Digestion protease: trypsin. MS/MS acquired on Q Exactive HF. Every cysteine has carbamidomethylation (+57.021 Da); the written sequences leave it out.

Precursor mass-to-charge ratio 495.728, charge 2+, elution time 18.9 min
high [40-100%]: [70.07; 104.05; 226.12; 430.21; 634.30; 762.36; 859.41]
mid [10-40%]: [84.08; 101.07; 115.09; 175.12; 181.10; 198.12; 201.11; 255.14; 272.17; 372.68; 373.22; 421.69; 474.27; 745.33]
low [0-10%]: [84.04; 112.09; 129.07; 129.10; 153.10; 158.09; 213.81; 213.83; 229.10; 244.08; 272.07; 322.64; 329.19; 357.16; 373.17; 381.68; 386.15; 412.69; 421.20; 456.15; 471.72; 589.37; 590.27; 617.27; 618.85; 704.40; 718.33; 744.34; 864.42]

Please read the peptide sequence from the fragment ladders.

Given a precursor m/z of 495.728 and a charge of 2+, the neutral mass equals 989.441 Da.

y ladder (C-terminus first), start = water + proton (19.018):
y1 175.12: +156.10 = R
y2 272.17: +97.05 = P
y3 373.22: +101.05 = T
y4 474.27: +101.05 = T
y5 634.30: +160.03 = C(+57.02)
y6 762.36: +128.06 = Q
y7 859.41: +97.05 = P
The gap from the last y ion to the whole peptide (MH+) is 131.04, which corresponds to M

The b-ion series, read from the N-terminus, with a start of 1.007 (one proton):
b2 229.10: +228.09 = tentatively D + L/I, or E + V, or M + P, or N + N, order unknown
b3 357.16: +128.06 = Q

The peptide assignment is MPQCTTPR, for which the calculated mass is 989.442 Da.

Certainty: almost certain
Labelled peaks:
70.07 → imm. P
84.04 → imm. Q-NH3
101.07 → imm. Q
104.05 → imm. M
112.09 → imm. R-NH3
158.09 → y1-NH3
175.12 → y1
198.12 → PQ-CO internal
201.11 → a2
226.12 → PQ internal
229.10 → b2
255.14 → y2-NH3
272.17 → y2
357.16 → b3
372.68 → y6-H2O++
373.22 → y3
381.68 → y6++
386.15 → PQC internal
421.20 → y7-H2O++
421.69 → y7-NH3++
430.21 → y7++
474.27 → y4
617.27 → y5-NH3
634.30 → y5
744.34 → y6-H2O
745.33 → y6-NH3
762.36 → y6
859.41 → y7